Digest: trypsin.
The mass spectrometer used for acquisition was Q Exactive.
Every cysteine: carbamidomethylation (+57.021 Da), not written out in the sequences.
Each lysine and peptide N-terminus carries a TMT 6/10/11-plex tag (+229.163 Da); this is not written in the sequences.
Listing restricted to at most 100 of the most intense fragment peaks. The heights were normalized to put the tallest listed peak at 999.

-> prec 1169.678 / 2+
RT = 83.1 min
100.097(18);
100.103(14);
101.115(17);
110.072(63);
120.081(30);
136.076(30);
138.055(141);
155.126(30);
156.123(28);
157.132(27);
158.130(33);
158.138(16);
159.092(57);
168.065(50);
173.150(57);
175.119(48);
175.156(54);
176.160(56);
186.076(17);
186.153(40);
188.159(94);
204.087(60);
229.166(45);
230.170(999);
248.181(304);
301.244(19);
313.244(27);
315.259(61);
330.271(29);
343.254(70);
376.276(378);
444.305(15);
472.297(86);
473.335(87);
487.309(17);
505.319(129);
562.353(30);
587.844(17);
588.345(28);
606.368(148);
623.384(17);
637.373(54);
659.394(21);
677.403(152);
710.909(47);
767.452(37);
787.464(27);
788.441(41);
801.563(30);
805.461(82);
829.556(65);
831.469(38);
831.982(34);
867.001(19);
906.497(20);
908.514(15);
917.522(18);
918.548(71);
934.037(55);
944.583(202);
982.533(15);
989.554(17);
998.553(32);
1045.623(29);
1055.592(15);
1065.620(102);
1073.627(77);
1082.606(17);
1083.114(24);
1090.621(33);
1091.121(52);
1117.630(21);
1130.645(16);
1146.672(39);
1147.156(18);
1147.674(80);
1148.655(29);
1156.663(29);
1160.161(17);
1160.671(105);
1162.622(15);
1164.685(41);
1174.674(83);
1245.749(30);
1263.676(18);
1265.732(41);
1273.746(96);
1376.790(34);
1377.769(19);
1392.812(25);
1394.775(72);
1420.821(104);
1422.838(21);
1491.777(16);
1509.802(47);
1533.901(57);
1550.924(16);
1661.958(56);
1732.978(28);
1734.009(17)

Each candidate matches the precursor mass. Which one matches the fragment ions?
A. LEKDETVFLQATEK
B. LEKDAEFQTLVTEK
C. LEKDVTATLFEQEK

Answer: A
b and y ions matched in the spectrum: 29 for A, 14 for B and 11 for C.

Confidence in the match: 99%
Assigned peaks: 120.081 -> immonium F, 230.170 -> whole tag, 315.259 -> a1, 343.254 -> b1, 376.276 -> y1, 444.305 -> a2, 472.297 -> b2, 487.309 -> y2-H2O, 505.319 -> y2, 606.368 -> y3, 637.373 -> b7++, 659.394 -> y4-H2O, 677.403 -> y4, 710.909 -> b8++, 767.452 -> b9++, 788.441 -> y5-NH3, 801.563 -> a3, 805.461 -> y5, 829.556 -> b3, 867.001 -> b11++, 908.514 -> b12-H2O++, 917.522 -> b12++, 918.548 -> y6, 934.037 -> y12++, 944.583 -> b4, 989.554 -> y13-H2O++, 998.553 -> y13++, 1065.620 -> y7, 1073.627 -> b5, 1146.672 -> y8-H2O, 1156.663 -> b6-H2O, 1160.671 -> prec-H2O++, 1164.685 -> y8, 1174.674 -> b6, 1245.749 -> a7, 1265.732 -> y9, 1273.746 -> b7, 1392.812 -> a8, 1394.775 -> y10, 1420.821 -> b8, 1491.777 -> y11-H2O, 1509.802 -> y11, 1533.901 -> b9, 1661.958 -> b10, 1732.978 -> b11